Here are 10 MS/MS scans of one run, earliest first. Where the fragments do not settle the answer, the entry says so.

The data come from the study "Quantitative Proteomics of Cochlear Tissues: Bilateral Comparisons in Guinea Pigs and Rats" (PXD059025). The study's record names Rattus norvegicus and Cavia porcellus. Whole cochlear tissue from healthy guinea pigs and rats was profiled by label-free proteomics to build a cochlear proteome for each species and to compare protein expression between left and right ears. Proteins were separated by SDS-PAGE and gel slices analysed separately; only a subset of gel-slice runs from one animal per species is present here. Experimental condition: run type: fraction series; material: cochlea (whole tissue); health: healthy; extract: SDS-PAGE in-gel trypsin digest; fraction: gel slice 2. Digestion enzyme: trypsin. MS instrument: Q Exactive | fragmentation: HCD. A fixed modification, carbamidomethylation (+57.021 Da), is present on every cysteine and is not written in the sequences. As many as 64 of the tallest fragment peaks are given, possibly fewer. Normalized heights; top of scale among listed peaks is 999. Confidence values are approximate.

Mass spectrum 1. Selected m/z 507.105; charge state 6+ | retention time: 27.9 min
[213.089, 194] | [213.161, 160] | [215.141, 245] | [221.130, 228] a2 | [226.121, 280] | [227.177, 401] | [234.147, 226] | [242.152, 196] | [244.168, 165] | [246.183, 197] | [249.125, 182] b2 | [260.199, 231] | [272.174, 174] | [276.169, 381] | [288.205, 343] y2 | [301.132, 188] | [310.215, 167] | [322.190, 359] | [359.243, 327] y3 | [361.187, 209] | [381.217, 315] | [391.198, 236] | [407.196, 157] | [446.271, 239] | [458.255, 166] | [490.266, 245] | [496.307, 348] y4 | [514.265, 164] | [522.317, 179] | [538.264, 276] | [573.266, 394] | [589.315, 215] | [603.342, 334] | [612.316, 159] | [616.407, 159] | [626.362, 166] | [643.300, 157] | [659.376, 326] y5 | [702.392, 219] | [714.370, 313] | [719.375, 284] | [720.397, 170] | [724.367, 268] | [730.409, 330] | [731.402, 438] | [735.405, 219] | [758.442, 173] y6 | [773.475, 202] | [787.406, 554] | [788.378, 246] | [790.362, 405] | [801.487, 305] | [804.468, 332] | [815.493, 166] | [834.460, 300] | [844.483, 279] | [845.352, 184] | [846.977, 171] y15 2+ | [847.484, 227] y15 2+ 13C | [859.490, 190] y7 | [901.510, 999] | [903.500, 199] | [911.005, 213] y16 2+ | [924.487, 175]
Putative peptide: FTETNPQVYHQSSLRPHGVTVYHALR
Est. probability: 90%

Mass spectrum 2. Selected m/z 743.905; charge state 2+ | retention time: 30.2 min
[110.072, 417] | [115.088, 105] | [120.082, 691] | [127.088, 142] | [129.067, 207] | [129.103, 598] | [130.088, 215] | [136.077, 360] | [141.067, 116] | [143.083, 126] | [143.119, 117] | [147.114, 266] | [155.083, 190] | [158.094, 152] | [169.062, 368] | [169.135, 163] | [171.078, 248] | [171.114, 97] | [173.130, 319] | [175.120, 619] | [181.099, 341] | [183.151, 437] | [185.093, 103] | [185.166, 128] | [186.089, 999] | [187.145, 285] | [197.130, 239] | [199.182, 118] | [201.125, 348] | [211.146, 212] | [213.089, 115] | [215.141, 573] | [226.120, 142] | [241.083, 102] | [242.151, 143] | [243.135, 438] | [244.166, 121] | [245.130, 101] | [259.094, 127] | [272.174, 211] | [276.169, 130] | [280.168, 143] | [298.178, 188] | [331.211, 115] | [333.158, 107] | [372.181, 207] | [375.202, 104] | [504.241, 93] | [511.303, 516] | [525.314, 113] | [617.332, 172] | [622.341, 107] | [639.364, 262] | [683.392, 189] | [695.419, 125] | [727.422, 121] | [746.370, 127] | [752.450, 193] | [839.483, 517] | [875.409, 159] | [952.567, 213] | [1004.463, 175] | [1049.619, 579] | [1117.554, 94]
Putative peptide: unidentified

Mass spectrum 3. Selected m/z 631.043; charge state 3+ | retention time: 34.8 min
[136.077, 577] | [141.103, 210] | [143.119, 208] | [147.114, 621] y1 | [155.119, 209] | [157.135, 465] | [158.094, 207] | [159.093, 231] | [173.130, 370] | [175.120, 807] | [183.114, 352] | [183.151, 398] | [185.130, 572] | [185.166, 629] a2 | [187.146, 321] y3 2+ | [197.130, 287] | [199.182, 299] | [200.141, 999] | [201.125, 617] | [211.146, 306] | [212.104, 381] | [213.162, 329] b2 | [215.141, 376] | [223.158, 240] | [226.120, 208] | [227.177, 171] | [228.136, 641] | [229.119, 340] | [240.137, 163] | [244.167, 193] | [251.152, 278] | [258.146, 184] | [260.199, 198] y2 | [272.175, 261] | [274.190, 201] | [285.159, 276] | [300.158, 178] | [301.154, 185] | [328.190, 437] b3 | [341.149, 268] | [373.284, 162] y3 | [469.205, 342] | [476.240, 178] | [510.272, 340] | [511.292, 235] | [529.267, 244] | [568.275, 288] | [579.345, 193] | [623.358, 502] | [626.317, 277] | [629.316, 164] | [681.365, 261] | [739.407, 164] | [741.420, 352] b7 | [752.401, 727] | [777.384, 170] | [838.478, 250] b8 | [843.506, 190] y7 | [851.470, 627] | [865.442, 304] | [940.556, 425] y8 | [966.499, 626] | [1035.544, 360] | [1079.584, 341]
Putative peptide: LVDIKGDPIPNEQVLIK
Est. probability: 99%

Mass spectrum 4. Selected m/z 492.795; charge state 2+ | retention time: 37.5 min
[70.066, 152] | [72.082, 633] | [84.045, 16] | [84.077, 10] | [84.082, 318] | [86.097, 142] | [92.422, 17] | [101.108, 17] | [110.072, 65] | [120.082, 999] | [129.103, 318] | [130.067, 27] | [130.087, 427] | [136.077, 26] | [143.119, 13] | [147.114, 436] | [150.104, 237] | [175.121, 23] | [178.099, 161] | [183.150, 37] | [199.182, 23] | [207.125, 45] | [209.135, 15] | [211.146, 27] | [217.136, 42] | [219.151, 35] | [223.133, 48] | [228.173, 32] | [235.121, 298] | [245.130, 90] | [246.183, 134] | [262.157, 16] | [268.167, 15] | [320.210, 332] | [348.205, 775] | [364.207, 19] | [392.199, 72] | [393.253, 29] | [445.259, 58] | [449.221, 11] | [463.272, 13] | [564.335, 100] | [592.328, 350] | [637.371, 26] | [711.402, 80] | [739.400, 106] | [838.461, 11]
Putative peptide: no confident match

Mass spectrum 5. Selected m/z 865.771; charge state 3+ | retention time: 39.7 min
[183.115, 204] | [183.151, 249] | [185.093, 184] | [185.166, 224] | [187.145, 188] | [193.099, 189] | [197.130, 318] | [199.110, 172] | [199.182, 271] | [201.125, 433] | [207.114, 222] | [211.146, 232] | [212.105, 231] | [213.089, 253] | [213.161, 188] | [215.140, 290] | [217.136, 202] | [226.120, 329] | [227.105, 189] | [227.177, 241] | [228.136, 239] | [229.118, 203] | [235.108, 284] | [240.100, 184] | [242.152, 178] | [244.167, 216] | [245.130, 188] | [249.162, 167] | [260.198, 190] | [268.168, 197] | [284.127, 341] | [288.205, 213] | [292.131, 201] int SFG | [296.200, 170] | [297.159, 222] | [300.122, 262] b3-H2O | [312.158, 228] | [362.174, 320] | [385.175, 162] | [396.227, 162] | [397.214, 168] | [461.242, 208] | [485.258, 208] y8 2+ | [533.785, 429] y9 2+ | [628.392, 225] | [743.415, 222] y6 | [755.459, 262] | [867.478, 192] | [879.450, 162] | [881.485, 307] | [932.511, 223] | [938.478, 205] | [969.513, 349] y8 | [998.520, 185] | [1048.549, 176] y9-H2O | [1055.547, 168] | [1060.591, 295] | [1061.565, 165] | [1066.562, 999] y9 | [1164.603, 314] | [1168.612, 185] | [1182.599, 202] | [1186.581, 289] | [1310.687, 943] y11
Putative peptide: STEATLSFGYLDPFPPEDRPEVK
Est. probability: 60%

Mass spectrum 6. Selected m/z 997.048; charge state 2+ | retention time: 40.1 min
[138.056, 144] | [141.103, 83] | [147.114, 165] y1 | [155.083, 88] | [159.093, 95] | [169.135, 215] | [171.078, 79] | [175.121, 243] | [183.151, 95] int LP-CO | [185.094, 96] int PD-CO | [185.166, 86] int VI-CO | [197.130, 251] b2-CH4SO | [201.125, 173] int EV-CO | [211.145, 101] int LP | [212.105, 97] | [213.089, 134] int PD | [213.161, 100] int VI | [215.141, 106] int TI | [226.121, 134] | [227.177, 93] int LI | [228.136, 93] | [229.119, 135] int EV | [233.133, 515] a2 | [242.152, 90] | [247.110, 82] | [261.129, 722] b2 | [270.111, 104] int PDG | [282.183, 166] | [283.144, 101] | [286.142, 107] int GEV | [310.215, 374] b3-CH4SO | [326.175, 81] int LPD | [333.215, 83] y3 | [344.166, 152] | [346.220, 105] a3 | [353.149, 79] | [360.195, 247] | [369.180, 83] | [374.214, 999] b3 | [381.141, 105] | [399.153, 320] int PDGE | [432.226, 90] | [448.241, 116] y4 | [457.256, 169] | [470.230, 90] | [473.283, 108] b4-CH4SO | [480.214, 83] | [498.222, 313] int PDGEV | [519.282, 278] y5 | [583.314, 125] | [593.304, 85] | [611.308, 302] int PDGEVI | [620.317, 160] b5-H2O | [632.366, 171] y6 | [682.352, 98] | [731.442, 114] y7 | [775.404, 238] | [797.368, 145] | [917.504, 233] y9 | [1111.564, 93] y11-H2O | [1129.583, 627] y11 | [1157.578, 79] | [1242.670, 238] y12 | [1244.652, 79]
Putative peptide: M[Oxidation]LIYTILPDGEVIADSVK
Est. probability: 99%

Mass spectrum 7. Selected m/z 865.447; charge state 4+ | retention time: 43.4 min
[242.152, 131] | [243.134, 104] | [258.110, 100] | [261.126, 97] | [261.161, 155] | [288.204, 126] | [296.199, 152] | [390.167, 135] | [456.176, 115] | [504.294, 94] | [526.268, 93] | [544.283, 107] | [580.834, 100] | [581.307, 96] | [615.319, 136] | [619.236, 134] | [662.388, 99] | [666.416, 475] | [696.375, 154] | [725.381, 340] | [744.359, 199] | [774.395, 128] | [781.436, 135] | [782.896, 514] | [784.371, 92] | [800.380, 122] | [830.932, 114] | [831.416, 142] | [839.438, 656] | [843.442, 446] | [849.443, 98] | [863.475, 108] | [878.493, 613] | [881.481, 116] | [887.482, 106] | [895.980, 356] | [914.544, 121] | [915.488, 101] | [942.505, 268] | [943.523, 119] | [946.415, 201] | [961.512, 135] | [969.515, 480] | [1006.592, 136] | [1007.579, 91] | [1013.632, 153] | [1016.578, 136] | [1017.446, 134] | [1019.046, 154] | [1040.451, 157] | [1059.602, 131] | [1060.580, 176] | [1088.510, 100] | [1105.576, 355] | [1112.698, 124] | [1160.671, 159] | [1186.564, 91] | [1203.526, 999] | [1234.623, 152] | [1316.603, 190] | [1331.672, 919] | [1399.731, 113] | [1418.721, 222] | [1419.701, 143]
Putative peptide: none found

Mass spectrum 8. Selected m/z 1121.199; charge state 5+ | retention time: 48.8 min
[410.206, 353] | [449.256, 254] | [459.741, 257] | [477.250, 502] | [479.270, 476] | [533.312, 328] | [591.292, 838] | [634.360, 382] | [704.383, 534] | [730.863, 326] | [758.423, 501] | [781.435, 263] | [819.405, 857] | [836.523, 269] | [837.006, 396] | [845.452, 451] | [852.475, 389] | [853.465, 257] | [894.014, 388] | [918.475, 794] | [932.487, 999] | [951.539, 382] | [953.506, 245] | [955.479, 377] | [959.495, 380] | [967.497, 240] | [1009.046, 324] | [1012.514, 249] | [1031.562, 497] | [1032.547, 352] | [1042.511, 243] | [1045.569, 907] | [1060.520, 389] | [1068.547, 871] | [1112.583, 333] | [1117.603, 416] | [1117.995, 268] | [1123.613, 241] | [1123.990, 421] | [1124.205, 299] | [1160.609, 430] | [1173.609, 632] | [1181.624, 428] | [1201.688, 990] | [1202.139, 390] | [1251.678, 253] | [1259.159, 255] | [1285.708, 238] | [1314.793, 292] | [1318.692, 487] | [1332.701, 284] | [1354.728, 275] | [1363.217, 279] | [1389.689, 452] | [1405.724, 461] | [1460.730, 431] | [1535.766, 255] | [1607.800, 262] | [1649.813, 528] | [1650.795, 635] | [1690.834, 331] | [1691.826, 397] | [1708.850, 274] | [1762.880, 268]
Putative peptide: none found

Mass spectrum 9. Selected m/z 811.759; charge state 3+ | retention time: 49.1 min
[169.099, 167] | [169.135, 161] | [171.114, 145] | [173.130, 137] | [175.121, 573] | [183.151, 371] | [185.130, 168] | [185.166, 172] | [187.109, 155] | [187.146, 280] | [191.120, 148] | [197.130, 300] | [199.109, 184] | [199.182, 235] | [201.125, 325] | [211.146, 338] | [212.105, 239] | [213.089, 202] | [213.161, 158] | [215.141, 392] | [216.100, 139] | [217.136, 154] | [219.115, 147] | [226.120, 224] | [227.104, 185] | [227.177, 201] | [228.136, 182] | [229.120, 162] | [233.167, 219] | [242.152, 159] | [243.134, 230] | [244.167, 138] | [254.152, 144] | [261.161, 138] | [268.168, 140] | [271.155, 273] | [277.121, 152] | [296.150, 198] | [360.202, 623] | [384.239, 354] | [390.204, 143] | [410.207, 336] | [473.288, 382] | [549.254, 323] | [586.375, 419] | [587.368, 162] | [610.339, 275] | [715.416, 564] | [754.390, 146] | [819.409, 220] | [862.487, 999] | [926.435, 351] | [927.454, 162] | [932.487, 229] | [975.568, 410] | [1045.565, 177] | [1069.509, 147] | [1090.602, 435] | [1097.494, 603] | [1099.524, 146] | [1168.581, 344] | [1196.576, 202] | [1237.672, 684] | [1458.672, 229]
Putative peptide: unidentified

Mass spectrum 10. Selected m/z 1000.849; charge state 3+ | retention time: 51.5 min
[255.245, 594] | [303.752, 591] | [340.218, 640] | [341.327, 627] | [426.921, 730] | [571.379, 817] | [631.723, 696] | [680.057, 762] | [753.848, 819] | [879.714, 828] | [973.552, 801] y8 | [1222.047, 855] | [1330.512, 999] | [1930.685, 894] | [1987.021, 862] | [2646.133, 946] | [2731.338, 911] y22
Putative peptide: VLGNFDEAIVCCQRHLDISRQLNDK
Est. probability: 50%